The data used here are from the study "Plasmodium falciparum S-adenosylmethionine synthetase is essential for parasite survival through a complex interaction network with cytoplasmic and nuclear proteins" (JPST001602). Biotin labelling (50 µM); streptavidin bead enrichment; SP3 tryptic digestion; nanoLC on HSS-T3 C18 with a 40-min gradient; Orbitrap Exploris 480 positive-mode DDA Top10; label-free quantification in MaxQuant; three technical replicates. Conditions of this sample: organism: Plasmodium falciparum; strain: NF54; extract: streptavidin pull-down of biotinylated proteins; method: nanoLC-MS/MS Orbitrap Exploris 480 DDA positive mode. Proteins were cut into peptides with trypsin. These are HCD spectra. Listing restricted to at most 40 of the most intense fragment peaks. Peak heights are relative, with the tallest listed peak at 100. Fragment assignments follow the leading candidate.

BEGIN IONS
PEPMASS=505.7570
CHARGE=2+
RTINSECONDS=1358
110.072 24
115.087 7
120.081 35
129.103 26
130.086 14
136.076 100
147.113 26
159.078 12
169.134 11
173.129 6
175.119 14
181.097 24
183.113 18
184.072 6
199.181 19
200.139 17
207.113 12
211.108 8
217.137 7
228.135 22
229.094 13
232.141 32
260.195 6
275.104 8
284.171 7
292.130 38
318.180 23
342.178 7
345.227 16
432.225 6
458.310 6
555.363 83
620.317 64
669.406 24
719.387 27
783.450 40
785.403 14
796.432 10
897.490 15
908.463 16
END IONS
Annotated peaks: 175.119 -> y1+, 620.317 -> y5+, 719.387 -> y6+, 292.130 -> b2+, 275.104 -> b2-NH3+, 120.081 -> immonium F, 136.076 -> immonium Y
Assignment: YQVPSNFR
Match probability: 0.90
PTMs: none
Theoretical neutral mass: 1009.4981 Da
Mass error: +1.3 ppm
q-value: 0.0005
Precursor neutral mass: 1009.499 Da
Order taken from the database: Y1-Q2, P4-F7
Further peaks fit a co-eluting peptide: LNNNPLIGR [z=2] - 228.135 -> b2+, 232.141 -> y2+, 342.178 -> b3+, 345.227 -> y3+, 458.310 -> y4+, 555.363 -> y5+, 669.406 -> y6+, 783.450 -> y7+, 897.490 -> y8+